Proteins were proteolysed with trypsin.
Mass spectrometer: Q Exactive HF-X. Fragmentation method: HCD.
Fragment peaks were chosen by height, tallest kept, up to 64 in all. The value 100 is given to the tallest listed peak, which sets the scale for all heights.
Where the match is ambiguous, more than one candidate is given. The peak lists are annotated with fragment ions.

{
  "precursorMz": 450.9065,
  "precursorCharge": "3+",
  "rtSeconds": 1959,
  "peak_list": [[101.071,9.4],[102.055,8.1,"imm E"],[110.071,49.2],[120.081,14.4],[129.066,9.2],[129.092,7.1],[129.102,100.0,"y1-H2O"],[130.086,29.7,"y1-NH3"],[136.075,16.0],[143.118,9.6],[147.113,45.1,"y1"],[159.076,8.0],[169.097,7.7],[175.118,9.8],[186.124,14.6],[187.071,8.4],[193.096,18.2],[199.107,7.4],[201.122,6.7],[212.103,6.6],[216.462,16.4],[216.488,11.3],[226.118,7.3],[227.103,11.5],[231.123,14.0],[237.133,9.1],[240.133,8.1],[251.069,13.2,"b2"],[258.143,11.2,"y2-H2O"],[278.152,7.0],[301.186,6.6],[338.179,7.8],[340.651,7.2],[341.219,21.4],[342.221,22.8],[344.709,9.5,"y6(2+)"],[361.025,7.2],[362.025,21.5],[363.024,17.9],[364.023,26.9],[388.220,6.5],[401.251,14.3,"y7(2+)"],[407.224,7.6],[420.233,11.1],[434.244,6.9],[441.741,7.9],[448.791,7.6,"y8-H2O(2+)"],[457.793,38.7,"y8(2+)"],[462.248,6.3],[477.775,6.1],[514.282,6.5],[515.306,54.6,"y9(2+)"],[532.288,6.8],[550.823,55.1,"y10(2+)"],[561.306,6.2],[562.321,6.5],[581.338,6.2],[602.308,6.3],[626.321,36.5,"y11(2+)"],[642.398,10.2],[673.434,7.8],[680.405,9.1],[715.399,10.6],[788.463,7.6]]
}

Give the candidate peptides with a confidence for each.
VC(triox)ADLIRGAKEK
Confidence: highly likely, 90%